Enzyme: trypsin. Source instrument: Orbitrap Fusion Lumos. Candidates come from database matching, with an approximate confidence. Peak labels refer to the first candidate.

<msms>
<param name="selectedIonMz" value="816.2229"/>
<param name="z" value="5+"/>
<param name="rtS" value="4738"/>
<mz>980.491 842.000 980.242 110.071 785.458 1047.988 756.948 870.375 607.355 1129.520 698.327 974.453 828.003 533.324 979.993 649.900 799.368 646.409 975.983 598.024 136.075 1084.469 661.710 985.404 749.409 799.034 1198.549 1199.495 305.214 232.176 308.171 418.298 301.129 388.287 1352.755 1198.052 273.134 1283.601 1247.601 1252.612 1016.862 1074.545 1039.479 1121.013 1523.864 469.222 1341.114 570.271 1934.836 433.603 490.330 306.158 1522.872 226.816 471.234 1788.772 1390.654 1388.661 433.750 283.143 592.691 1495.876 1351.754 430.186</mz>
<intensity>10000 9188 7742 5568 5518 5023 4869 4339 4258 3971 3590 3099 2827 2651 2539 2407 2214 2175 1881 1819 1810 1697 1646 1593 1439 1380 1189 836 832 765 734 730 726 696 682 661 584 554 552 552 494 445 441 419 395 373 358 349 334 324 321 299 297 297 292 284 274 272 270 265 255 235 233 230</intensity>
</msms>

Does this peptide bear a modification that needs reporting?
Yes, a TMTpro tag on the N-terminus, a TMTpro tag on K6 and a TMTpro tag on K17.

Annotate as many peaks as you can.
110.071 imm(H)
136.075 imm(Y)
273.134 internal HY-28
301.129 internal HY
305.214 tag ion
306.158 y2
308.171 internal GLH
418.298 b1
469.222 y3
471.234 internal GLHY
490.330 internal GK[TMTpro]
533.324 b2
570.271 y4
607.355 b11(3+)
646.409 b3
649.900 b6(2+)
661.710 b12(3+)
698.327 y5
749.409 internal SDNK[TMTpro]
756.948 b8(2+)
785.458 b9(2+)
799.034 y17(3+)
799.368 y17(3+) iso1
842.000 b10(2+)
870.375 y7
974.453 y14(2+)
985.404 y8
1039.479 y15-17(2+)
1047.988 y15(2+)
1084.469 y9
1121.013 y16-17(2+)
1129.520 y16(2+)
1198.052 y17(2+)
1198.549 y17(2+) iso1
1199.495 y10

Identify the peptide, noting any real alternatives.
[TMTpro]-LDLYGK[TMTpro]VDGLHYFSDNK[TMTpro]DVDGDQTYMR - 99%

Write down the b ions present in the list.
b1, b2, b3, b6, b8, b9, b10, b11 and b12.

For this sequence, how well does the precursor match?
The computed m/z is 816.2227; the error is therefore +0.2 ppm.